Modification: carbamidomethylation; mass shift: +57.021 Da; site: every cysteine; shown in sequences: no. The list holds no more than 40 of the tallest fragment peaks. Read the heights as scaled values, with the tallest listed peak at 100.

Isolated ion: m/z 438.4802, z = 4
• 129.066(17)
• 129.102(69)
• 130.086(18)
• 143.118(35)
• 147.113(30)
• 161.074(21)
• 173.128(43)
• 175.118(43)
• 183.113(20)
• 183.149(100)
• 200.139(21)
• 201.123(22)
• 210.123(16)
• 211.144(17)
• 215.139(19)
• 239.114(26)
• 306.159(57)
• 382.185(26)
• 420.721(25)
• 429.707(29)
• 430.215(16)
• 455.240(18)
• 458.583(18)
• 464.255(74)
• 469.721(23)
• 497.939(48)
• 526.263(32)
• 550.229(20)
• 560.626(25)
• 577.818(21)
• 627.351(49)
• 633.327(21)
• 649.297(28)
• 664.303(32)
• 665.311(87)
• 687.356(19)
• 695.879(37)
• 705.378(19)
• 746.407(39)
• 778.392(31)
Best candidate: AGMTHVLREPDRPGSK (0.99)
Error: -1.6 ppm
Explained intensity: 34%
Protein: 60S ribosomal protein L3 (TRIADDRAFT_63703, B3RMI6)
Position in protein: 57-72
Observed mass: 1749.892 Da
Ion assignments: 147.113 y1, 577.818 y10++, 627.351 y11++, 695.879 y12++, 464.255 y12+++, 746.407 y13++, 497.939 y13+++, 560.626 y15+++, 420.721 y15++++, 129.066 b2, 129.102 y1-H2O, 130.086 y1-NH3

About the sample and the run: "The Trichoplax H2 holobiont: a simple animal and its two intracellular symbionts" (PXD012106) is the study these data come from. Origin (species): Trichoplax sp. H2. Experimental condition: material: whole animals. The peptides come from proteins digested with trypsin. Peptides were fragmented with HCD and the spectra were recorded on Q Exactive.